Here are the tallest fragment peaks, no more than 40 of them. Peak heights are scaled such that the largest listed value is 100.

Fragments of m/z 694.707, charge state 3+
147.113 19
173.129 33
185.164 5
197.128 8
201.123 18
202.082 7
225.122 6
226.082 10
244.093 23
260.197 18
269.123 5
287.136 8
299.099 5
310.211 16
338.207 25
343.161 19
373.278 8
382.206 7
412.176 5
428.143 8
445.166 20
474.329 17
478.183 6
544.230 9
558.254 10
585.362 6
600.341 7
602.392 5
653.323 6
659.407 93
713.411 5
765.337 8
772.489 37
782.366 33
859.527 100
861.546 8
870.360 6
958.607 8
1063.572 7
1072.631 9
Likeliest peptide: [-17.0265]-QLISNNEVENVSIGQTLIK (prob. 99%)
Modifications: cyclisation to pyroglutamate on the N-terminus
Chemical formula: C90H152N24O32
Monoisotopic mass: 2081.1004 Da
Bonds covered: 14 of 18
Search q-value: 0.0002
Species: Helicobacter pylori
Observed mass: 2081.099 Da
Order taken from the database: Q1-L2, S4-N6, V8-E9
Assignments: {"859.527": "y8", "659.407": "y6", "772.489": "y7", "173.129": "internal IS-CO", "782.366": "b7", "338.207": "b3", "244.093": "internal NE", "445.166": "internal SNNE", "343.161": "internal NEV", "147.113": "y1", "201.123": "internal IS", "260.197": "y2", "474.329": "y4", "310.211": "a3", "226.082": "internal NE-H2O", "1072.631": "y10", "287.136": "internal GQT", "765.337": "b7-NH3", "958.607": "y9", "373.278": "y3", "197.128": "a2", "202.082": "internal SN", "653.323": "b6", "225.122": "b2", "585.362": "y5-NH3", "269.123": "internal GQT-H2O", "602.392": "y5"}

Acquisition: Sample conditions: organism: Helicobacter pylori. Proteins were cut into peptides with trypsin.